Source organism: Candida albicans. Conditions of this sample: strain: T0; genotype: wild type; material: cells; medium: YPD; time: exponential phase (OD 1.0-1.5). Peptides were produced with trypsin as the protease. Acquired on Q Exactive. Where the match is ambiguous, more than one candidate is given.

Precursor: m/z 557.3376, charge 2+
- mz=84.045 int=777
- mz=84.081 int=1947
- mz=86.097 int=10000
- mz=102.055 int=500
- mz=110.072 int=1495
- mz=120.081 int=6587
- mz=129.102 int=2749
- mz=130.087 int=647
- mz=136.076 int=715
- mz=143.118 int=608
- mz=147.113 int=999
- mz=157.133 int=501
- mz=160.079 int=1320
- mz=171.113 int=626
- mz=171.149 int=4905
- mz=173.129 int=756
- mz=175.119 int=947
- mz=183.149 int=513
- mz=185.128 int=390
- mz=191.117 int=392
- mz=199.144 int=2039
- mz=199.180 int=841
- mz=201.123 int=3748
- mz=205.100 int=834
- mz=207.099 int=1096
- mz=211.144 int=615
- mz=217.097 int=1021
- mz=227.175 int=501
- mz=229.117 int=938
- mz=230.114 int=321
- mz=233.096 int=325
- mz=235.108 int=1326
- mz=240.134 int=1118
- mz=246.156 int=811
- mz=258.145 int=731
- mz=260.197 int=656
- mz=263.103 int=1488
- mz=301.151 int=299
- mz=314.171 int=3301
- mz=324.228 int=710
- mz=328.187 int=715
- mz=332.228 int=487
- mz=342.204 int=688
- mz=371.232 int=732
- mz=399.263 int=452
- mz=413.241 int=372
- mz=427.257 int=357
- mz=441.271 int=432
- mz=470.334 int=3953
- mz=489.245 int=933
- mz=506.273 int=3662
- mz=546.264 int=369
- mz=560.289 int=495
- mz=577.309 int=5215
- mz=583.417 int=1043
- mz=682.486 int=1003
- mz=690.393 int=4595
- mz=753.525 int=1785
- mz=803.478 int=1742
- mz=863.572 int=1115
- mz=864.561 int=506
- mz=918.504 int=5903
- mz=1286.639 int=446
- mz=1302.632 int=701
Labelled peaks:
m/z 147.113: y1
m/z 260.197: y2
m/z 470.334: y4
m/z 583.417: y5
m/z 682.486: y6
m/z 753.525: y7
m/z 233.096: b2
m/z 129.102: y1-H2O
m/z 130.087: y1-NH3
m/z 864.561: y8-NH3
m/z 205.100: a2
m/z 301.151: int TQA
m/z 324.228: int LPL
m/z 84.045: immonium Q-NH3
m/z 84.081: immonium K-NH3
m/z 86.097: immonium L/I
Proposed sequence: MTQAVLPLLK (prob. 0.99)
Modifications: none
Mass error: -1.9 ppm
Bonds covered: 7 of 9
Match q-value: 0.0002
Protein: Oxidoreductase (CAALFM_C401510WA, Q5AML3)
Position in protein: 133-142
Stretches of unproven order: M1-T2, P7-L8